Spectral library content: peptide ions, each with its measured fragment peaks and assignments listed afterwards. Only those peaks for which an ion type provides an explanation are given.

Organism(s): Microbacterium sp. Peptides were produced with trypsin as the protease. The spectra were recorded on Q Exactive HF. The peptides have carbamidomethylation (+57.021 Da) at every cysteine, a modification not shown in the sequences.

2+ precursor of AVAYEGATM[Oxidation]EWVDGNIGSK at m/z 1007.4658
171.11: 1000 <b_2>
242.15: 846 <b_3>
575.31: 616 <y_6>
143.12: 613 <a_2>
690.34: 602 <y_7>
291.17: 292 <y_3>
1480.66: 285 <y_14>
975.50: 273 <y_9>
1416.67: 263 <y_14-CH4SO>
235.11: 249 <internal AY>
789.41: 245 <y_8>
404.25: 208 <y_4>
207.11: 189 <internal AY-CO>
147.11: 162 <y_1>
Posterior probability: 0.99

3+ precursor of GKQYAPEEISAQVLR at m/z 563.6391
673.40: 1000 <y_6>
175.12: 476 <y_1>
586.37: 328 <y_5>
136.08: 291 <imm(Y)>
227.10: 258 <internal PE>
515.33: 235 <y_4>
903.43: 208 <b_8>
548.29: 205 <b_5>
786.49: 190 <y_7>
356.15: 187 <internal PEE>
387.27: 167 <y_3>
288.20: 79 <y_2>
159.08: 76 <internal SA>
915.53: 71 <y_8>
157.11: 63 <y_1-H2O>
131.08: 62 <internal SA-CO>
169.10: 59 <b_2-NH3>
173.13: 59 <internal IS-CO>
469.23: 57 <internal PEEI>
498.31: 56 <y_4-NH3>
201.12: 55 <internal IS>
199.11: 48 <internal PE-CO>
158.09: 44 <y_1-NH3>
287.14: 44 <internal SAQ>
Posterior probability: 0.98